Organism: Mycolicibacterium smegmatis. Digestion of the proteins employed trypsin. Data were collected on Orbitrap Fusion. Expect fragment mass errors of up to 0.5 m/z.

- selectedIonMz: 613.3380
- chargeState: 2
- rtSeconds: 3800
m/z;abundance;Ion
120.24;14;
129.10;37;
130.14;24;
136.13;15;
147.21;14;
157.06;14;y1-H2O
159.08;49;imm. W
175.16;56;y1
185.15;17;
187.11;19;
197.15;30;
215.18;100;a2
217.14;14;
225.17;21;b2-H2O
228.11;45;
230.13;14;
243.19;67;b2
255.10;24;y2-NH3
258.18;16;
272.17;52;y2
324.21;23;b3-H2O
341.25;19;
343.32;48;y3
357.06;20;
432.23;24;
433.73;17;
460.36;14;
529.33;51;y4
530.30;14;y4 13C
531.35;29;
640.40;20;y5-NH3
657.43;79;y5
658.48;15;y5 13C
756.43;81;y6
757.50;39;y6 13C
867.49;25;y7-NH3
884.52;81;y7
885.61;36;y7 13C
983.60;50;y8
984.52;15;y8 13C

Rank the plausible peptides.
{"ELVQVQWAPR": 0.99}

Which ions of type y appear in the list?
y1, y2, y3, y4, y5, y6, y7 and y8.

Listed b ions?
b2.

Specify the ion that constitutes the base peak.
It is a2 at m/z 215.18: the first 2 residues (EL), charge 1+, minus CO.